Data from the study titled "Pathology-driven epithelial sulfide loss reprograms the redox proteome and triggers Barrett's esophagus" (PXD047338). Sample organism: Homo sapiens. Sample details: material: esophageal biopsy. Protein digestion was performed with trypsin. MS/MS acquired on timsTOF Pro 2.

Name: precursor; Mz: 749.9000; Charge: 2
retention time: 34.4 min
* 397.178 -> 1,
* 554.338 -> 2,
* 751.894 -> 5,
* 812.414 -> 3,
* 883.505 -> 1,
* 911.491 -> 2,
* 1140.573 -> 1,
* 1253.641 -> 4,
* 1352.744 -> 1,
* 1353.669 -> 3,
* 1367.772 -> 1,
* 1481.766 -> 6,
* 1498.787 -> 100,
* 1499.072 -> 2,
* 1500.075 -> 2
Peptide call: RVNAIEEVNNNVK (confidence 90%)
Mods: none
Molecular formula: C62H107N21O22
Monoisotopic mass: 1497.7900 Da
Explained intensity: 9%
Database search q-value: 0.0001
Source protein: ADP-ribosylation factor-binding protein GGA1 (GGA1, Q9UJY5)
Observed mass: 1497.785 Da
Residues the ladder does not order: R1-I5, V12-K13
Identified fragments:
554.338	b5
812.414	b7
883.505	a8
911.491	b8
1253.641	b11